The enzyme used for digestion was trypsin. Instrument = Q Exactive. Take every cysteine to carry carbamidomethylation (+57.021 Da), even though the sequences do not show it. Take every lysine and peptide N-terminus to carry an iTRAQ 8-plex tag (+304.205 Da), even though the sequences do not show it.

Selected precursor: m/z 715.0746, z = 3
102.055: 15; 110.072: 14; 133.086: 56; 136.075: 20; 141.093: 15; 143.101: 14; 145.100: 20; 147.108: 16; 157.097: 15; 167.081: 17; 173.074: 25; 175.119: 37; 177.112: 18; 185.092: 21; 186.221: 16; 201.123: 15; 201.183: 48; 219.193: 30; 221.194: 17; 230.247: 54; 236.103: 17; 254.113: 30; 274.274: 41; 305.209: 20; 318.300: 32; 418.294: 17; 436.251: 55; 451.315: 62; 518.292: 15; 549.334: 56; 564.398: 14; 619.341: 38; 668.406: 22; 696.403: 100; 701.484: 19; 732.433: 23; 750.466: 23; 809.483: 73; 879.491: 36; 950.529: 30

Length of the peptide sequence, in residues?
The peptide is 16 residues long.

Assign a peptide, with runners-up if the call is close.
MIFIPSSIAFLTTLER [very high]

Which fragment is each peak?
imm. E at 102.055 | int PS-CO at 157.097 | int PS-H2O at 167.081 | y1 at 175.119 | int PS at 185.092 | int SI at 201.123 | b1 at 436.251 | y4 at 518.292 | b2 at 549.334 | y5 at 619.341 | a3 at 668.406 | b3 at 696.403 | y6 at 732.433 | b4 at 809.483 | y7 at 879.491 | y8 at 950.529

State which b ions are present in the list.
b1, b2, b3 and b4.